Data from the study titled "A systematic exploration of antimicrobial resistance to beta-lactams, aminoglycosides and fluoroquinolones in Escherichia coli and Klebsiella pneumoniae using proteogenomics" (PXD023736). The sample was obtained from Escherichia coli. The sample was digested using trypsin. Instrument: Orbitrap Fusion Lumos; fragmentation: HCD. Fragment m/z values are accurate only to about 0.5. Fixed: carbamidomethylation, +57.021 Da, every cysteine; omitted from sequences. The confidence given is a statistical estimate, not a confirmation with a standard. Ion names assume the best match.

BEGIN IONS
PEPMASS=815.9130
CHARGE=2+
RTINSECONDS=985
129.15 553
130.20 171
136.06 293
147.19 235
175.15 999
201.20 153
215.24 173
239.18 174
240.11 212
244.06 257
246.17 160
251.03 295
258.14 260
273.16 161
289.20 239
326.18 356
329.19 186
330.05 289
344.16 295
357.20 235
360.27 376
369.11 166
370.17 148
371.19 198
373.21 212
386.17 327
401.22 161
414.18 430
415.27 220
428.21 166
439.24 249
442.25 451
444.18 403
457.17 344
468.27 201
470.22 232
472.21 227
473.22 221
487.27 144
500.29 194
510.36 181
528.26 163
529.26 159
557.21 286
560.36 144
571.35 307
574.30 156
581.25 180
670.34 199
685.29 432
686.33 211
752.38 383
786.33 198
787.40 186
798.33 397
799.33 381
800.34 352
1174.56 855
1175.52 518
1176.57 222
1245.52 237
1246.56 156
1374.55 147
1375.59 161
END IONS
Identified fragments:
y(1)	175.15
b(2)-H2O	239.18
b(2)-NH3	240.11
y(2)-H2O	258.14
b(3)-NH3	369.11
y(3)-NH3	373.21
b(3)	386.17
b(4)-H2O	439.24
b(4)	457.17
y(4)-NH3	470.22
y(4)	487.27
y(6)	685.29
y(6) M+1	686.33
y(7)	786.33
y(10)	1174.56
y(10) M+1	1175.52
y(11)	1245.52
y(11) M+1	1246.56
y(12)	1374.55
Sequence: KQEAPTW[+3.9949]TPTPNTR
How sure: 0.85
Other candidates: none
Modified residues: oxidation to kynurenine on W7
Chemical formula: C70H111N21O24
Monoisotopic mass: 1629.8111 Da
Mass error: +0.2 ppm
Backbone bonds with an ion: 7 of 13
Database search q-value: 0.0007
Protein match: Probable L,D-transpeptidase ErfK/SrfK (erfK, P39176)
Organism: Escherichia coli
Precursor neutral mass: 1629.811 Da
Stretches of unproven order: K1-Q2, P5-W7, P9-T10, P11-T13